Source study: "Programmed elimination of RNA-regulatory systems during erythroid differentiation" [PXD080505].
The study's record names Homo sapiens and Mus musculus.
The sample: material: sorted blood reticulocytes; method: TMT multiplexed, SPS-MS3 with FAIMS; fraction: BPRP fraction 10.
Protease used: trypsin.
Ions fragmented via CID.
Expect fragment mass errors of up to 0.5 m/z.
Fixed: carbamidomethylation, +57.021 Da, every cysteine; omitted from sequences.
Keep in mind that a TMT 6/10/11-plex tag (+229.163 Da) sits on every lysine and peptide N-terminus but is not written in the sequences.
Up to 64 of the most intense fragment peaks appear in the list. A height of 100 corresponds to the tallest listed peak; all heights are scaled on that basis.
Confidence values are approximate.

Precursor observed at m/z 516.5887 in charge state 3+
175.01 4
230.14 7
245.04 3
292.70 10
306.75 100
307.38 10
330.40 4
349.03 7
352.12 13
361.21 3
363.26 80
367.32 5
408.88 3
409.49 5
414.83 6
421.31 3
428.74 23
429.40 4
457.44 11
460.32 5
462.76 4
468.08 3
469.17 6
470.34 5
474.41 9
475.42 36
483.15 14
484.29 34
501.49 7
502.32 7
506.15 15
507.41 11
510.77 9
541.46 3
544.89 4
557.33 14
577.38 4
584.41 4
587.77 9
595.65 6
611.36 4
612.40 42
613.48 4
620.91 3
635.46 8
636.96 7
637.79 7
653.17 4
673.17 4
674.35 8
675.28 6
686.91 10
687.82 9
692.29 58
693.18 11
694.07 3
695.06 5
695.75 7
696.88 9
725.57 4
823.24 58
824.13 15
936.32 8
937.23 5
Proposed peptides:
1) SSAHIMGEAMER (99%)
Modified residues: only the fixed ones
Formula: C60[13C]4H107N18[15N]O21S2
Monoisotopic mass: 1546.7435 Da
Bonds covered: 8 of 11
Specificity: one end was not made by the enzyme
Order not shown by the fragments: S1-A3, M10-E11
Assignments:
175.01	y1
506.15	y4
635.46	y5
692.29	y6
823.24	y7
936.32	y8
475.42	b3
612.40	b4
306.75	b4^2+
725.57	b5
363.26	b5^2+
428.74	b6^2+
457.44	b7^2+
557.33	b9^2+
510.77	precursor-H2O^3+
613.48	b4 isotope
693.18	y6 isotope
824.13	y7 isotope
937.23	y8 isotope